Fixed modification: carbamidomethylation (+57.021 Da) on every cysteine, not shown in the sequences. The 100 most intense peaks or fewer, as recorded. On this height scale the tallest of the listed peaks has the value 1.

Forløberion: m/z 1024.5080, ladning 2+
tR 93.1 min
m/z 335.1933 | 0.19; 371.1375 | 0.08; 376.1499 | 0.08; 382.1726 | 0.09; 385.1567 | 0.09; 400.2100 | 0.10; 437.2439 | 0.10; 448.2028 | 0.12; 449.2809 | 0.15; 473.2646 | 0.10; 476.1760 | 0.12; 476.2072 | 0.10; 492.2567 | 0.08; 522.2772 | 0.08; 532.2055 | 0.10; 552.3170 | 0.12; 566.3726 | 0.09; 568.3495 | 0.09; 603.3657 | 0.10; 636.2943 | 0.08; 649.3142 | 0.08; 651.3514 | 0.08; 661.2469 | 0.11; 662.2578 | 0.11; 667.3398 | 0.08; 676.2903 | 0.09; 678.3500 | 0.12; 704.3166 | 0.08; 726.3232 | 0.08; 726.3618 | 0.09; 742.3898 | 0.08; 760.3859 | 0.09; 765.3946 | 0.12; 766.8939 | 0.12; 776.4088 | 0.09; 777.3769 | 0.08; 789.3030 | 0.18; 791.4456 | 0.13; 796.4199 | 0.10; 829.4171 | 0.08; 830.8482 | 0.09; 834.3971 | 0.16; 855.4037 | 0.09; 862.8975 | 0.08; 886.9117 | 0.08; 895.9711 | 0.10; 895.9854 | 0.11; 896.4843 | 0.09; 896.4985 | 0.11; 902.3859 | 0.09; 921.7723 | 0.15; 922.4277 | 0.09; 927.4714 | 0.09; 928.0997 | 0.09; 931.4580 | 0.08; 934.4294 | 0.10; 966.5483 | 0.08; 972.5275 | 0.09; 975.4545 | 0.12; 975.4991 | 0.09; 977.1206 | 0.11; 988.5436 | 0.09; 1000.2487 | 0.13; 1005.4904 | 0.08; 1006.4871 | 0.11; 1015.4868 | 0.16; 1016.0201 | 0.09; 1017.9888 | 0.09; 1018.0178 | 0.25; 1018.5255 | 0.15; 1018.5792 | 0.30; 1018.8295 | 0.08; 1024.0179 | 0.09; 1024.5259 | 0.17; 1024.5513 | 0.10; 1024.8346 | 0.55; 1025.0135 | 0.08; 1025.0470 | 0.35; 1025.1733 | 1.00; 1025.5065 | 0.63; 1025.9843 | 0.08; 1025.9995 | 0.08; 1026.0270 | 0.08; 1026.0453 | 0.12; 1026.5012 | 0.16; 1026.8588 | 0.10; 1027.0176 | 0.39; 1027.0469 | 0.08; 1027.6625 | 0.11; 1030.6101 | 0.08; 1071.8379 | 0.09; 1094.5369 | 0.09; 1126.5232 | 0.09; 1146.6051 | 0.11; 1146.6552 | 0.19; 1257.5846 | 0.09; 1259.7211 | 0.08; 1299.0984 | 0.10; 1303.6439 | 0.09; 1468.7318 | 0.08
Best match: (-17.03)-QEYQEQIQNLTEILSTK (strong)
Formula: C89H142N22O33; Calculated mass: 2047.0110 Da; Precursor error: -4.6 ppm; Explained intensity: 13%; Backbone bonds with an ion: 7 of 16; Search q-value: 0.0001; Residues whose order the peaks leave open: Q1-Q4, N9-L10, T11-L14, S15-K17
Peak assignments: 1018.5792 y9; 1146.6552 y10; 335.1933 y3; 789.3030 b6; 791.4456 y7; 661.2469 b5; 895.9711 y15-NH3^2; 532.2055 b4; 1257.5846 b10; 902.3859 b7; 376.1499 a3; 1259.7211 y11

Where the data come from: In terms of species, the sample is from Adineta vaga. Conditions of this sample: material: whole animal soluble protein extract. Proteolysis: trypsin. Spectra were acquired on timsTOF Pro.